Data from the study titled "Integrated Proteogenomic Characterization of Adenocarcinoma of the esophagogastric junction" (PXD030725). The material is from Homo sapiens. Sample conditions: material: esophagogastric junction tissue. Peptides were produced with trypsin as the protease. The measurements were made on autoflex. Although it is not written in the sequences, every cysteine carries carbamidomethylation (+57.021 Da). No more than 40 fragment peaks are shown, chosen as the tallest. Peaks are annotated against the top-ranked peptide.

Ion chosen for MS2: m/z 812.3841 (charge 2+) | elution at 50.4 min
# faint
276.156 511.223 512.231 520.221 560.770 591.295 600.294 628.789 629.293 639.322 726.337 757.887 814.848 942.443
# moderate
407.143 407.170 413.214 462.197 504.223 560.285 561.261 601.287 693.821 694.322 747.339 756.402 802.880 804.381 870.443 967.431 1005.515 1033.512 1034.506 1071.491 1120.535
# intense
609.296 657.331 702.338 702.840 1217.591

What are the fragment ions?
y2 = 276.16; y3 = 413.21; y4 = 560.29; y5 = 657.33; y6 = 756.40; y7 = 870.44; y8 = 1033.51; y9 = 1120.54; y9^2+ = 560.77; y10 = 1217.59; y10^2+ = 609.30; y11^2+ = 702.34; b3 = 407.17; b4 = 504.22; b8 = 967.43; y5-H2O = 639.32; y10-H2O^2+ = 600.29; y11-NH3^2+ = 693.82; int. PSYN = 462.20; int. PSYNV = 561.26; y11-NH3^2+ M+1 = 694.32; y11^2+ M+1 = 702.84

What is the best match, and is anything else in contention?
GYWPSYNVPFHEK (confident, 99%)

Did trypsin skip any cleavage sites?
It has none.

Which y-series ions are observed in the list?
y2, y3, y4, y5, y6, y7, y8, y9, y10 and y11.